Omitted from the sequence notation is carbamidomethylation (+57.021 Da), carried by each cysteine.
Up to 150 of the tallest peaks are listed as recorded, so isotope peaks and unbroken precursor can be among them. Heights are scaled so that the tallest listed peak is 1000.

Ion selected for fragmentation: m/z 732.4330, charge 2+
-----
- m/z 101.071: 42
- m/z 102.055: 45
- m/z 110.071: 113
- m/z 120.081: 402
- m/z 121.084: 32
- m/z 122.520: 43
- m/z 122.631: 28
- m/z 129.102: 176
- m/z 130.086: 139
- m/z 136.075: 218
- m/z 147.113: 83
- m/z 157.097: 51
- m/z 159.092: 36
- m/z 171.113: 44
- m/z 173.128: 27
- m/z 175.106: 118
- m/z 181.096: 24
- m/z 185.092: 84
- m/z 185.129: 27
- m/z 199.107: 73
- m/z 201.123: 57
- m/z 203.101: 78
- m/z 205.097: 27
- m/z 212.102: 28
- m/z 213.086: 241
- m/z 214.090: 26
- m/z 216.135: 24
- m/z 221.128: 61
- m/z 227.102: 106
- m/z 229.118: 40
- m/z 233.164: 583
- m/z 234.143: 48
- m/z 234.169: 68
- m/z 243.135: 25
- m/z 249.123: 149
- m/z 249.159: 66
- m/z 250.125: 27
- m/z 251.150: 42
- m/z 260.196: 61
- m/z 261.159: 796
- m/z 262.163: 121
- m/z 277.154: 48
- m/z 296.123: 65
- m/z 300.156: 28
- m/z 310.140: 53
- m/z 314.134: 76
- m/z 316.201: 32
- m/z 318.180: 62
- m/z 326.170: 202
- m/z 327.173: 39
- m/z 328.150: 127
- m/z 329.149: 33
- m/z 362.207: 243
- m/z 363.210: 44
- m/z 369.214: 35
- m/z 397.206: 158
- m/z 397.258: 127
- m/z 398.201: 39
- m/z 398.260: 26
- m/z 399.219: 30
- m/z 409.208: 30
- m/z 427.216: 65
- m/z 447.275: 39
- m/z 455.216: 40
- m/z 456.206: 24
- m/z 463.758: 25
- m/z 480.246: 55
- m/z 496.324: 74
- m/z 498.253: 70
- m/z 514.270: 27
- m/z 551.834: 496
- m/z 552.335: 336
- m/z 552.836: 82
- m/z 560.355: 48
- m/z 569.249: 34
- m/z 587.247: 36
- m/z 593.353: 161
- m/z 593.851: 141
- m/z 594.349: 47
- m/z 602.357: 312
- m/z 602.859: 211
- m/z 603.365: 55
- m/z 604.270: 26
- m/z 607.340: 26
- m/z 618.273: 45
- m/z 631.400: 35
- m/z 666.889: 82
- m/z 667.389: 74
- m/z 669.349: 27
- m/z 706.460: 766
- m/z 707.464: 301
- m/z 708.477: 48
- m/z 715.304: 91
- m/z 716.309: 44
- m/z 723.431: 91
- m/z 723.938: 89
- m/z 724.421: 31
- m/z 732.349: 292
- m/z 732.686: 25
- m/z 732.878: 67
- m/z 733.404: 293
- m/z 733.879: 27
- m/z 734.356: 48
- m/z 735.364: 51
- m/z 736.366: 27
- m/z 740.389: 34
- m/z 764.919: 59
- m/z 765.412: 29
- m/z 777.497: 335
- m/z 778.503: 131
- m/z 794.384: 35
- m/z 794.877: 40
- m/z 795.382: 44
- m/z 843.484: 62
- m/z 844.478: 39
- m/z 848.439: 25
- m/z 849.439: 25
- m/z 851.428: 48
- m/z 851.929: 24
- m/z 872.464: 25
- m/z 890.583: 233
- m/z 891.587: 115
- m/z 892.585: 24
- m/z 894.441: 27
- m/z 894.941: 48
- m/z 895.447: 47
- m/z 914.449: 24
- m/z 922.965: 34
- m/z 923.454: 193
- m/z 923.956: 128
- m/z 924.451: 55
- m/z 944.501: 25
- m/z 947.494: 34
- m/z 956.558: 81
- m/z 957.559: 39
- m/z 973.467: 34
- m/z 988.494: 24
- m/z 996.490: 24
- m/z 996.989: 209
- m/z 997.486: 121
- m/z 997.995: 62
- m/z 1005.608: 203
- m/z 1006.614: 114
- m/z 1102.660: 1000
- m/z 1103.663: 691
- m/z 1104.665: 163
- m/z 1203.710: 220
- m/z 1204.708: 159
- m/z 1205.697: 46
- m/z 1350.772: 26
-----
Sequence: IFTPDLAPIVHLK
Certainty: 99%
Modified residues: none
Formula: C71H114N16O17
Bond coverage: 11 of 12
Labelled peaks: y10 1102.660 | b2 261.159 | y6 706.460 | y10 isotope 1103.663 | a2 233.164 | y10++ 551.834 | imm(F) 120.081 | y10++ isotope 552.335 | y7 777.497 | y11++ 602.357 | y6 isotope 707.464 | b3 362.207 | int PD 213.086 | y8 890.583 | y11 1203.710 | y11++ isotope 602.859 | y9 1005.608 | int PDL 326.170 | y1-H2O 129.102 | y10 2nd isotope 1104.665 | y11-H2O++ 593.353 | y11 isotope 1204.708 | int PDLA 397.206 | int FT 249.123 | y11-H2O++ isotope 593.851 | y1-NH3 130.086 | y7 isotope 778.503 | y3 397.258 | b2 isotope 262.163 | y8 isotope 891.587 | y9 isotope 1006.614 | imm(H) 110.071 | p-H2O++ 723.431 | p-H2O++ isotope 723.938 | int PD-CO 185.092 | y1 147.113 | y10++ 2nd isotope 552.836 | y12-H2O++ 666.889 | int TPD 314.134 | y4 496.324 | y12-H2O++ isotope 667.389 | int TP 199.107 | a2 isotope 234.169 | int TPD-H2O 296.123 | int TPDL 427.216 | int FT-CO 221.128 | y2 260.196 | int DL-CO 201.123 | y11++ 2nd isotope 603.365 | int PIVHL 560.355 | y11-H2O++ 2nd isotope 594.349 | b3 isotope 363.210 | int TP-CO 171.113 | int HL 251.150 | int DL 229.118 | int PDL isotope 327.173 | b7-H2O 740.389 | imm(F) isotope 121.084 | int DLA 300.156 | int LA 185.129 | int FT isotope 250.125 | y12 1350.772 | int PD isotope 214.090 | y3 isotope 398.260 | int PDLAPI 607.340 | y8 2nd isotope 892.585 | int TP-H2O 181.096

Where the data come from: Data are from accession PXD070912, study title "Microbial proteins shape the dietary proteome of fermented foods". The sample: material: tempeh; extract: SDS lysate, S-Trap tryptic peptides. Digestion protease: trypsin. Fragmentation by HCD; spectra measured on Orbitrap Exploris 480.